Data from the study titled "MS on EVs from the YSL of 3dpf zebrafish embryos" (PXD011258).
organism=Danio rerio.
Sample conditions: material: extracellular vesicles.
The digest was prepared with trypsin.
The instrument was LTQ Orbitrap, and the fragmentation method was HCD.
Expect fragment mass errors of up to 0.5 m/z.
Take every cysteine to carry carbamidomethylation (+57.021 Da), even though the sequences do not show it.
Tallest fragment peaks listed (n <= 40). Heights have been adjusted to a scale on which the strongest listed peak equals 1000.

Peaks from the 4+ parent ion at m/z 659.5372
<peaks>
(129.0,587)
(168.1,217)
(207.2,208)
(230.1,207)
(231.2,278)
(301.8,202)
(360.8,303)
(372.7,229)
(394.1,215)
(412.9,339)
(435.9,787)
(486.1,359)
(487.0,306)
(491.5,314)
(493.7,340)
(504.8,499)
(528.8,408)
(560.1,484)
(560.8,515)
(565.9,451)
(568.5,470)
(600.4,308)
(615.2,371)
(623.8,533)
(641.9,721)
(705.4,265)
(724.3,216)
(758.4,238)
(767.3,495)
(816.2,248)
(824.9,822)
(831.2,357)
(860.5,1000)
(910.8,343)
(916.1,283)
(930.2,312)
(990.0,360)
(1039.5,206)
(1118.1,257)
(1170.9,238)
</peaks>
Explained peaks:
767.3 y15(2+)
824.9 y16(2+)
860.5 y17(2+)
910.8 y18(2+)
486.1 b6
615.2 b7
372.7 b8(2+)
930.2 b19(2+)
129.0 y1-H2O or b3(2+)
758.4 y8-H2O or y15-H2O(2+)
816.2 y16-H2O(2+) or y16-NH3(2+)
Leading candidate: KAGGDGEEATADGEEQAKDGEAGEGEK
Posterior probability: 90%
Mods: none
Molecular formula: C103H163N31O50
Calculated mass: 2634.1165 Da
Mass error: +1.2 ppm
Matched intensity: 33%
Backbone bonds with an ion: 8 of 26
Measured neutral mass: 2634.120 Da
Residues whose order the peaks leave open: K1-G6, G13-D19, G20-K27